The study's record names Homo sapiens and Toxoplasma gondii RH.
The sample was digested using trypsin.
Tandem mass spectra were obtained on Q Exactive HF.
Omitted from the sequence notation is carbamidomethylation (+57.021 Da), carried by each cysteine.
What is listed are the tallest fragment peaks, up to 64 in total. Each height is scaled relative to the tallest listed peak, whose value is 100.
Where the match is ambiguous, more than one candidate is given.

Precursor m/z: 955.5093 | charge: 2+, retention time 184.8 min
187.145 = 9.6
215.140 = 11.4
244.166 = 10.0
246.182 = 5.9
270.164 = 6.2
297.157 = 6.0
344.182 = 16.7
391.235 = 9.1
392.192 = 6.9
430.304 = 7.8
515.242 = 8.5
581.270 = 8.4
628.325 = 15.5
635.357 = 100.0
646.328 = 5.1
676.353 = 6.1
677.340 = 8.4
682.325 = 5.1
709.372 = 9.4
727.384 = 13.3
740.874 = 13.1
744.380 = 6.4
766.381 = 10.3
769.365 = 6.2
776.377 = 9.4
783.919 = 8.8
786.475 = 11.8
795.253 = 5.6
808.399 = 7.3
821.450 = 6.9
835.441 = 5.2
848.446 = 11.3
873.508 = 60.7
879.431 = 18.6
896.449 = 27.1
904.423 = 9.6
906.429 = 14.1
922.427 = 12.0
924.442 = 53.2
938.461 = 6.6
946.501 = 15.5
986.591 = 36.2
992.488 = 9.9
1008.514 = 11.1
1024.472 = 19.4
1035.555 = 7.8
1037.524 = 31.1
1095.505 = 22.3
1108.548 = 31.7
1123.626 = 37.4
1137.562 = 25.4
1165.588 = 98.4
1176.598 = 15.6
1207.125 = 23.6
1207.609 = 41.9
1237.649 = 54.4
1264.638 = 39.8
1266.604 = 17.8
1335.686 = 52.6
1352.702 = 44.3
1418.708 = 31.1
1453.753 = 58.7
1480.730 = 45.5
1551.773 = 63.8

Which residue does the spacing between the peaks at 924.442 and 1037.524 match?
The spacing of 113.082 matches leucine or isoleucine (L/I), whose residue mass is 113.084.

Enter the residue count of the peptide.
18 residues.

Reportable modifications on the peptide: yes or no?
The answer is no.

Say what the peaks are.
ion	m/z
y2 +VK	246.182
y4 +AL	430.304
y8	786.475
y9 +S	873.508
y10 +I	986.591
y11 +H	1123.626
y13 +DN	1352.702
y14 +T	1453.753
y14++	727.384
y15++ +L	783.919
y16++ +E	848.446
b2 +TL	215.140
b3 +E	344.182
b8	924.442
b9 +I	1037.524
b13++	676.353
b14 +E	1480.730
b14++	740.874
b15 +A	1551.773
b15++	776.377
y13-NH3	1335.686
b7-H2O	769.365
b8-H2O	906.429
a2	187.145
a8	896.449
p-H2O++	946.501

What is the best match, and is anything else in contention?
{"TLELTDNHISGGLEALVK": "90%"}

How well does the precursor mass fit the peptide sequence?
The calculated value is m/z 955.5151, and the resulting error is -6.1 ppm.

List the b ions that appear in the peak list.
b2, b3, b8, b9, b13, b14 and b15.